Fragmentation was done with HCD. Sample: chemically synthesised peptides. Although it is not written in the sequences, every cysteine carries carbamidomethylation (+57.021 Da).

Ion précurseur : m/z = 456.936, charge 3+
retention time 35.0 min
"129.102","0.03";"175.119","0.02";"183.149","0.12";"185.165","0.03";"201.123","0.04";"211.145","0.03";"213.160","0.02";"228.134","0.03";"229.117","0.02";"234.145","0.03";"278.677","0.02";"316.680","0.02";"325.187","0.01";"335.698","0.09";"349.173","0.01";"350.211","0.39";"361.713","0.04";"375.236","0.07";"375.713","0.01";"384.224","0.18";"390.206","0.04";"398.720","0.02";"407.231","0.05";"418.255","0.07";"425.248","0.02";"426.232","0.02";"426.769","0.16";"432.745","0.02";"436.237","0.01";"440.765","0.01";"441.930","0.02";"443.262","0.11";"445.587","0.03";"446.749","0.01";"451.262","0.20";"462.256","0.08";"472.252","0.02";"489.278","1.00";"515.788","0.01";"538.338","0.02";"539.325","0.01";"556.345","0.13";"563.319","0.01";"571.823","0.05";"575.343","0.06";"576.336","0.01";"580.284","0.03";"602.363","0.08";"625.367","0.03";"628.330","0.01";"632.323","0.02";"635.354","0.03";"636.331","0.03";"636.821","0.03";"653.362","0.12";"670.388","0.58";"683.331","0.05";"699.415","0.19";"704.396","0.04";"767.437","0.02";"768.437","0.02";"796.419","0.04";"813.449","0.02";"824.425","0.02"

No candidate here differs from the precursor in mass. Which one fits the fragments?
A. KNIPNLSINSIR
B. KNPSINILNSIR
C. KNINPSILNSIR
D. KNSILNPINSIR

Option D.

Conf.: confident
Identified fragments:
175.119 → y1
183.149 → PI-CO internal
201.123 → SI internal
211.145 → PI internal
228.134 → LN internal
278.677 → b5++
325.187 → LNP internal
335.698 → b6++
350.211 → y6++
375.236 → y3
375.713 → b7-NH3++
384.224 → b7++
398.720 → y7-NH3++
407.231 → y7++
425.248 → b4-H2O
426.232 → b4-NH3
440.765 → b8++
443.262 → b4
451.262 → p-NH3+++
472.252 → y4-NH3
489.278 → y4
538.338 → b5-H2O
556.345 → b5
602.363 → y5
653.362 → b6-NH3
670.388 → b6
699.415 → y6
767.437 → b7